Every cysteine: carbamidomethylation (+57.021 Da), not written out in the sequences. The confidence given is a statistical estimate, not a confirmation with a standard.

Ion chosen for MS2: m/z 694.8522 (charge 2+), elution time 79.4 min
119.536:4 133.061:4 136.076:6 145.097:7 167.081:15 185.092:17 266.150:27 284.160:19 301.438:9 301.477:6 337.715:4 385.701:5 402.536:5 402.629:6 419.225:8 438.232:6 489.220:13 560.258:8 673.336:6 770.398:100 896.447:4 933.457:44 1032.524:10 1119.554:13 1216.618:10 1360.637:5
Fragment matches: 489.220 [y4], 560.258 [y5], 673.336 [y6], 770.398 [y7], 385.701 [y7^2], 933.457 [y8], 1032.524 [y9], 1119.554 [y10], 1216.618 [y11], 438.232 [b5-H2O], 145.097 [a2], 167.081 [int(PS-H2O)], 185.092 [int(PS)], 266.150 [int(PSV-H2O)], 284.160 [int(PSV)], 136.076 [immonium Y]
First choice: TAPSVYPLAPCGR (99%)
Modified residues: only the fixed ones
Elemental formula: C61H97N17O18S
Calculated mass: 1387.6918 Da
Explained intensity: 85%
Cleavages seen: 8 of 12
Measured neutral mass: 1387.690 Da
Stretches of unproven order: T1-A2, P10-R13

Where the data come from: The sample was prepared from Sus scrofa domesticus. Proteins were subjected to digestion with trypsin. The spectra come from Q Exactive HF, and fragmentation was by HCD.